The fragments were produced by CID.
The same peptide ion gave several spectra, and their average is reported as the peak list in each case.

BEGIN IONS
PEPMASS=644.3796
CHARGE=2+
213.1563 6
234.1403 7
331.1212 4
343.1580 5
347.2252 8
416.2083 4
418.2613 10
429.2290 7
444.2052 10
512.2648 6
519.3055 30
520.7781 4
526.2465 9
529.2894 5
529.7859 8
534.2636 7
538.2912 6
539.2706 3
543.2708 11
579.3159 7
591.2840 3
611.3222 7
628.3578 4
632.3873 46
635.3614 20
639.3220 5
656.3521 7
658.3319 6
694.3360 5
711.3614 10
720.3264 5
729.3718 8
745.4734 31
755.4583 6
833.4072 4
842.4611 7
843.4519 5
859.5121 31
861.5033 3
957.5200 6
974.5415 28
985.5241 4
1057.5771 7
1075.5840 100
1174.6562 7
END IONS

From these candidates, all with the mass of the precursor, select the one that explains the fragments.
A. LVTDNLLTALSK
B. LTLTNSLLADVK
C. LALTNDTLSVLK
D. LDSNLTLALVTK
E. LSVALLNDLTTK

Option A.

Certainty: 99%
Interpreted peaks:
mz,ion
234.1403,y2 +SK
347.2252,y3 +L
418.2613,y4 +A
519.3055,y5 +T
632.3873,y6 +L
745.4734,y7 +L
859.5121,y8 +N
974.5415,y9 +D
1075.5840,y10 +T
538.2912,y10²⁺
1174.6562,y11 +V
213.1563,b2 +LV
429.2290,b4 +TD
543.2708,b5 +N
656.3521,b6 +L
957.5200,y9-NH3
1057.5771,y10-H2O
529.2894,y10-H2O²⁺
529.7859,y10-NH3²⁺
579.3159,y11-NH3²⁺
526.2465,b5-NH3
639.3220,b6-NH3
628.3578,a6
635.3614,precursor-H2O²⁺
331.1212,internal TDN
343.1580,internal DNL
444.2052,internal TDNL